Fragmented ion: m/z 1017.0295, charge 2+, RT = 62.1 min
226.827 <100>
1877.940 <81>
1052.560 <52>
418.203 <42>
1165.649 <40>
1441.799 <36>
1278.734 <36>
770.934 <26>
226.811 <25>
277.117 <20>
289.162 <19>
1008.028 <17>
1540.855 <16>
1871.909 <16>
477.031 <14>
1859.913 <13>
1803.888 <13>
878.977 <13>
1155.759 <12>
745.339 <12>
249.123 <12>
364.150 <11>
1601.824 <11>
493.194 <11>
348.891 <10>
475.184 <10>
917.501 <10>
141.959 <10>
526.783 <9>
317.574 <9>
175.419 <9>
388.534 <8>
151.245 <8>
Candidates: {"FESEVYILSK[+304.2071]DEGGR": "99%"}
Monoisotopic mass: 2032.0438 Da
Matched intensity: 51%
Bonds covered: 9 of 14
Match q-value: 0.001
Residues the ladder does not order: F1-E2, S9-D11, G13-R15
Labelled peaks: y3 = 289.162; y4 = 418.203; y7 = 1052.560; y7^2 = 526.783; y8 = 1165.649; y9 = 1278.734; y10 = 1441.799; y11 = 1540.855; y11^2 = 770.934; y13^2 = 878.977; b2 = 277.117; b3 = 364.150; b4 = 493.194; b4-18 = 475.184; a2 = 249.123; parent-18^2 = 1008.028

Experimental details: Digestion of the proteins employed trypsin. Note that the instrument was Orbitrap Fusion Lumos.